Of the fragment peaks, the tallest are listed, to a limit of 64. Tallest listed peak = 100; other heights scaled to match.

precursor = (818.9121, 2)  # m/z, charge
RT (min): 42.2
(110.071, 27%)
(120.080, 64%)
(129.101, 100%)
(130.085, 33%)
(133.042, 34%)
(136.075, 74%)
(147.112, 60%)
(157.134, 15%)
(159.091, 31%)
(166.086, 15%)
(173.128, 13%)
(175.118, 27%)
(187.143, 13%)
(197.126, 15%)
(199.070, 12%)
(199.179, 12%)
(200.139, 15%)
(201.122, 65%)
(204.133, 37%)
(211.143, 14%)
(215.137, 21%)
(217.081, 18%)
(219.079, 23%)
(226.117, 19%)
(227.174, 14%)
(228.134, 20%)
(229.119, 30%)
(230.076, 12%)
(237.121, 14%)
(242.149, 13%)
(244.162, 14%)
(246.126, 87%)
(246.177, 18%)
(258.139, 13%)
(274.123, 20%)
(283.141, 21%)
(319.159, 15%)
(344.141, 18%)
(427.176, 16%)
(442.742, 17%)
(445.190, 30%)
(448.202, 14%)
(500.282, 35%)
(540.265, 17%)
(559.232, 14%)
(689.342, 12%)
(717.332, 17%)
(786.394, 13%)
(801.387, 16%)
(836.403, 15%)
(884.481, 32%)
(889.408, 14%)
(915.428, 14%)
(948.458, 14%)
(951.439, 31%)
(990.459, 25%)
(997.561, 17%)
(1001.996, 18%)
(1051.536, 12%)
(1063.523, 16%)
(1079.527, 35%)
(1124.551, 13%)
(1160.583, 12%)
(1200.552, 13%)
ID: DIDTLKDFIQEN[Deamidated]GK, 99%
Monoisotopic mass: 1635.7992 Da
Error: +6.4 ppm
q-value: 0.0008
Order not fixed by the main ion series: D1-I2, I9-Q10
Annotation: 129.101 y1-H2O, 201.122 a2, 120.080 F immonium, 147.112 y1, 204.133 y2, 1079.527 y9, 130.085 y1-NH3, 951.439 y8, 229.119 b2, 445.190 b4, 344.141 b3, 540.265 y9^2, 717.332 b12^2, 801.387 b7, 427.176 b4-H2O, 319.159 y3, 836.403 y7, 948.458 b8, 559.232 y5-NH3, 448.202 y4, 689.342 y6

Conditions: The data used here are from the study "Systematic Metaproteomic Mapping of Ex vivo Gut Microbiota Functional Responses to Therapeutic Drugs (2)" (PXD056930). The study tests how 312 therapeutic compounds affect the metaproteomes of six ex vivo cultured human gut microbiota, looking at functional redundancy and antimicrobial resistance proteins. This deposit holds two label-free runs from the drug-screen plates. Conditions of this sample: organism: human gut metagenome; material: feces (ex vivo cultured gut microbiota). Proteins were digested with trypsin. The instrument was Orbitrap Exploris 480, and the fragmentation method was HCD.